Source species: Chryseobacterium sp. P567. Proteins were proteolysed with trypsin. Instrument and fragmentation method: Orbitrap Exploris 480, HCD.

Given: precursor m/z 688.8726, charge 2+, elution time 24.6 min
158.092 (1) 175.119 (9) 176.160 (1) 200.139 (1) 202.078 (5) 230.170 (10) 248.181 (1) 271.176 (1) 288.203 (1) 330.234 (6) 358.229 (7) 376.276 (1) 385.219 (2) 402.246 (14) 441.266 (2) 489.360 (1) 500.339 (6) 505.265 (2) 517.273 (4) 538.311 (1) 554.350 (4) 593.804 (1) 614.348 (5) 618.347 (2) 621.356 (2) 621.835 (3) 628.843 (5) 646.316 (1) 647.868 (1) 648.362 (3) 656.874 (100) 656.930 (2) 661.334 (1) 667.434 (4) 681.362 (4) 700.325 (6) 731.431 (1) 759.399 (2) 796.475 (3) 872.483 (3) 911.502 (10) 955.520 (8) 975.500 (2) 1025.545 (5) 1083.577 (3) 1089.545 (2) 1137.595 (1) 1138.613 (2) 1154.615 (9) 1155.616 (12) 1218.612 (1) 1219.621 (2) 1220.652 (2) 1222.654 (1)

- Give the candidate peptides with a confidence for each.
  [+229.1629]-QM[+15.9949]ILEDNIR - 0.99

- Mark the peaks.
  158.092: y1-NH3 | 175.119: y1 | 230.170: whole tag | 271.176: y2-NH3 | 288.203: y2 | 330.234: a1 | 358.229: b1 | 385.219: y3-NH3 | 402.246: y3 | 441.266: b2-CH4SO | 505.265: b2 | 517.273: y4 | 554.350: b3-CH4SO | 618.347: b3 | 646.316: y5 | 656.874: precursor-CH4SO^2 | 667.434: b4-CH4SO | 731.431: b4 | 759.399: y6 | 796.475: b5-CH4SO | 872.483: y7 | 911.502: b6-CH4SO | 955.520: y8-CH4SO | 975.500: b6 | 1025.545: b7-CH4SO | 1089.545: b7

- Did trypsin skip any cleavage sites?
  No, none.

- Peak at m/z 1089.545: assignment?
  You are looking at b7 at m/z 1089.545, which corresponds to the first 7 residues (QMILEDN), charge 1+.

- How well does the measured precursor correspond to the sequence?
  theoretical_mz=688.8739; error=-1.9 ppm.

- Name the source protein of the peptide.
  Polyribonucleotide nucleotidyltransferase (pnp, A0A411DQJ8, Chryseobacterium indologenes), residues 315 to 323.